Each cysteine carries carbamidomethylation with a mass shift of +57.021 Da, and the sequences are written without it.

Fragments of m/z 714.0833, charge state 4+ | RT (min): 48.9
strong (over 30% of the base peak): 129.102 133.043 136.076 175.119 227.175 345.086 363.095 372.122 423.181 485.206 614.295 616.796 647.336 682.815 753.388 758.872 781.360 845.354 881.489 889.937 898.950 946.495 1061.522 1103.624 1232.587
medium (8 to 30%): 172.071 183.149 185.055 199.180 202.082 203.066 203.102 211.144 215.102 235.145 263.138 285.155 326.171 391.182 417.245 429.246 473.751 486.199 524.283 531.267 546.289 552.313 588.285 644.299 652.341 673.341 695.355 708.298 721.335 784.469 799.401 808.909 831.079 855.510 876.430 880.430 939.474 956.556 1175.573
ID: DSCPLDCKVYVGNLGNN[Deamidated]GNKTELER (0.99)
Mods: deamidation on N17
Chemical formula: C117H189N35O44S2
Monoisotopic mass: 2852.3069 Da
Share of listed intensity explained: 48%
Backbone bonds with an ion: 14 of 24
Neutral mass: 2852.304 Da
Fragment ions:
345.086: b3-H2O
133.043: imm. C(cam)
175.119: y1
647.336: y5
946.495: y8
758.872: y14(2+)
1232.587: y11
614.295: int(PLDCK)
889.937: y16(2+)
1061.522: y9
616.796: y11(2+)
136.076: imm. Y
363.095: b3
531.267: y9(2+)
326.171: int(PLD)
486.199: int(CPLD)
673.341: y12(2+)
473.751: y8(2+)
203.066: b2
546.289: y4
1175.573: y10
588.285: y10(2+)
285.155: int(GNL)
417.245: y3
799.401: y15-H2O(2+)
185.055: b2-H2O
831.079: y22(3+)
939.474: y17(2+)

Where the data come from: The sample was obtained from Homo sapiens. Proteins were digested with trypsin. Fragmented by HCD.